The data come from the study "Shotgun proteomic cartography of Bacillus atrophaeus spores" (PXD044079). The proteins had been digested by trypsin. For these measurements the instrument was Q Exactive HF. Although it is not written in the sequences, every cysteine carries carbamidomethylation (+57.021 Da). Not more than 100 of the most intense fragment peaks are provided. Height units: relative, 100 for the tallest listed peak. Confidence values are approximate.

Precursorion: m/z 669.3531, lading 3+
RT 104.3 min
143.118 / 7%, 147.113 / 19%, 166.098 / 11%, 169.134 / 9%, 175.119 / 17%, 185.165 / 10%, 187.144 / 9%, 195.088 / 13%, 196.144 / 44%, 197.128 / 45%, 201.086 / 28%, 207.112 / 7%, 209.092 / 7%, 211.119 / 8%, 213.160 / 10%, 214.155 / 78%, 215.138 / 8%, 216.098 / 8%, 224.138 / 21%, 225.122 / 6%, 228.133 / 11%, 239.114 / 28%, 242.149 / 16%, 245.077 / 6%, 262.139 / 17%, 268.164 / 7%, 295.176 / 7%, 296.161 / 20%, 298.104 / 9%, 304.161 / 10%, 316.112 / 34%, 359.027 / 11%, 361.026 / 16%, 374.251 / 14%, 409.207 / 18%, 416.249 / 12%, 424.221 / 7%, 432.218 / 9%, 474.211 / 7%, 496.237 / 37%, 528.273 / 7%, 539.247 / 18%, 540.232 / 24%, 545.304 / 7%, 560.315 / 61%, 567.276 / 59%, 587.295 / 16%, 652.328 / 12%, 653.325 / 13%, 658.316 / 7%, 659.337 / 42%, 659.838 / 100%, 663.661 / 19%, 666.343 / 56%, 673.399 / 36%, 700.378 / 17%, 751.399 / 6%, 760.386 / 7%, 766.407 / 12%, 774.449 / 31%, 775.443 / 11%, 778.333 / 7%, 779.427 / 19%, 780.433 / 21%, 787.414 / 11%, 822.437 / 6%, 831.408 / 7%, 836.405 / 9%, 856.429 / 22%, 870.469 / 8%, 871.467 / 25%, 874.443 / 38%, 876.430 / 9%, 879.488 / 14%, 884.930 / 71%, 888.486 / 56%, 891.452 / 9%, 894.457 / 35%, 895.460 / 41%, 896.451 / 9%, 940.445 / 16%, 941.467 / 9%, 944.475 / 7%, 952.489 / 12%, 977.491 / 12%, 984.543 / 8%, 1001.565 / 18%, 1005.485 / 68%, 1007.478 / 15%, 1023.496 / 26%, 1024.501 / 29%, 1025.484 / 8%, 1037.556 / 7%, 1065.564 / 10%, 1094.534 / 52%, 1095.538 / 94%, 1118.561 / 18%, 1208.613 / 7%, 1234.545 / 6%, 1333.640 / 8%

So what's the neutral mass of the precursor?
By the relation M = (m/z − 1.00728) × 3, M is 2005.037 Da.

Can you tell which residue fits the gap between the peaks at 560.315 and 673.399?
The two peaks differ by 113.084; this matches leucine or isoleucine (L/I), residue mass 113.084.

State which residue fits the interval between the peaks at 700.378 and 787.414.
With a residue mass of 87.032, serine (S) matches the gap of 87.036.

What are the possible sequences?
GRMEILSSMLNTLGEARK
Confidence: secure, 99%
Lower-ranked matches: n/a

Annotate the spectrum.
{"b9": 1005.49, "y5": 560.32, "y8": 888.49, "b8": 874.44, "y6": 673.40, "y7": 774.45, "y8-NH3": 871.47, "b8-H2O": 856.43, "y1": 147.11, "b10": 1118.56, "y9": 1001.57, "b6": 700.38, "b5": 587.30, "y3": 374.25, "a9": 977.49, "b7": 787.41, "b12": 1333.64, "y8-H2O": 870.47, "y9-NH3": 984.54, "b12-H2O^2+": 658.32, "b4": 474.21, "y15-H2O^2+": 822.44}

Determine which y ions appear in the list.
y1, y3, y5, y6, y7, y8 and y9.